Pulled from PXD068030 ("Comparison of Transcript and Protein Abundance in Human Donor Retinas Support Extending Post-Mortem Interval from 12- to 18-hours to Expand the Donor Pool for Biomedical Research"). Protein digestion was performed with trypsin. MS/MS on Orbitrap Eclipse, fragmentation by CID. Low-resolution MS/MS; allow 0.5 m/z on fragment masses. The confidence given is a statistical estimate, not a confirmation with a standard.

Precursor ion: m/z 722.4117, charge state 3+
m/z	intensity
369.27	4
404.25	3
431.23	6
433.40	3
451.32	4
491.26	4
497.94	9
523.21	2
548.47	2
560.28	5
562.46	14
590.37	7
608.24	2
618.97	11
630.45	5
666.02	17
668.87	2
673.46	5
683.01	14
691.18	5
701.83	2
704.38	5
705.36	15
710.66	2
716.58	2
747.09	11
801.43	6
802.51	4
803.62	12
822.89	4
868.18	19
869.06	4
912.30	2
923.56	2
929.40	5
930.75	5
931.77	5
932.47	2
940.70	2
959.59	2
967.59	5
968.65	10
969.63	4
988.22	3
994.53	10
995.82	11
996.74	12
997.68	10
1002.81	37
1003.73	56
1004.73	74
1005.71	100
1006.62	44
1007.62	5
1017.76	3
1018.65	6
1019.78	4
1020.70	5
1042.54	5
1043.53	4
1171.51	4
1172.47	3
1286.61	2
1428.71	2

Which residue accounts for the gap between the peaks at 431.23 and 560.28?
The interval measures 129.05 and matches glutamate (E), residue mass 129.04.

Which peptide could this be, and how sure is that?
(+304.21)-K(+304.21)QEELQQLEQQR
How sure: 0.99
Other possibilities: -

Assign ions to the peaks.
ion	m/z
b1++	369.27
y3+	431.23
b2++	433.40
b3++	497.94
y4+	560.28
b4++	562.46
b5++	618.97
y5+	673.46
b6++	683.01
b7++	747.09
y6+	801.43
y6+ isotope	802.51
b8++	803.62
b9++	868.18
y7+	929.40
b3+	994.53
b11++	995.82
y8+	1042.54
y8+ isotope	1043.53
y9+	1171.51
y9+ isotope	1172.47
y11+	1428.71